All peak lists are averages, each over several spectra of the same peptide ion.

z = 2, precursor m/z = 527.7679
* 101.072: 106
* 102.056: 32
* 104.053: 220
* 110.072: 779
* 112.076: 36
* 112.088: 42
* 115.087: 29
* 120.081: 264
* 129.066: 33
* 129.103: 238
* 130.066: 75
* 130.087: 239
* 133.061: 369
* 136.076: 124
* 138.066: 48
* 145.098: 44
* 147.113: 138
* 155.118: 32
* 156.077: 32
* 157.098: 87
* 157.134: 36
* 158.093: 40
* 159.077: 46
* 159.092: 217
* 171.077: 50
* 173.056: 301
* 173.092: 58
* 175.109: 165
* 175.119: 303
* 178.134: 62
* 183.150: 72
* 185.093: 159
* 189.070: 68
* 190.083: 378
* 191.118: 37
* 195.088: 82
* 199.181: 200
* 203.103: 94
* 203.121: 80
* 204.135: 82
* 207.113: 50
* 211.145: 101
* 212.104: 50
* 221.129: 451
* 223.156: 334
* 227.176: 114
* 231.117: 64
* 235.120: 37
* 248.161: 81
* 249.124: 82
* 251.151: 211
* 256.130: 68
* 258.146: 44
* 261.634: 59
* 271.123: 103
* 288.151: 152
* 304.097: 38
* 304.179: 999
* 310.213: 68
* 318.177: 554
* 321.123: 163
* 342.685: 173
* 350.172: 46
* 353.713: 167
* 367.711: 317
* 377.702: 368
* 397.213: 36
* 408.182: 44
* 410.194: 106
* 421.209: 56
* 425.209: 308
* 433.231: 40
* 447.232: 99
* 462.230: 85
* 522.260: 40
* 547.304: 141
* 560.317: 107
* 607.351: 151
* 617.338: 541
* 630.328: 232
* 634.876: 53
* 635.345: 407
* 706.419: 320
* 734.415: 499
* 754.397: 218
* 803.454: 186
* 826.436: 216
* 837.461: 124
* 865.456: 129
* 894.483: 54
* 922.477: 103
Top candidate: MRHPLVMGN
Confidence: 0.99
Modified residues: none | Monoisotopic mass: 1053.5212 Da | Backbone bonds with an ion: 7 of 8 | Protein match: Triosephosphate isomerase (tpiA, P0A858) | Protein's organism: Escherichia coli | Residues the ladder does not order: M1-R2
Fragment annotation: y1 = 133.06 | y2 = 190.08 | y3 = 321.12 | y6 = 630.33 | b2 = 288.15 | b3 = 425.21 | b4 = 522.26 | b4²⁺ = 261.63 | b5 = 635.35 | b5²⁺ = 318.18 | b6 = 734.42 | b6²⁺ = 367.71 | b7 = 865.46 | b7²⁺ = 433.23 | b8 = 922.48 | y2-NH3 = 173.06 | y3-NH3 = 304.10 | b2-NH3 = 271.12 | b3-NH3 = 408.18 | b5-H2O = 617.34 | a3 = 397.21 | a5 = 607.35 | a6 = 706.42 | a7 = 837.46 | a8 = 894.48 | PL-CO internal = 183.15 | MG internal = 189.07 | VM-CO internal = 203.12 | PL internal = 211.15 | VM internal = 231.12 | HP internal = 235.12 | PLV internal = 310.21 | Imm-M = 104.05 | Imm-H = 110.07 | Imm-R-NH3 = 112.09

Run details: Taxonomy: Escherichia coli. The fragments were produced by HCD.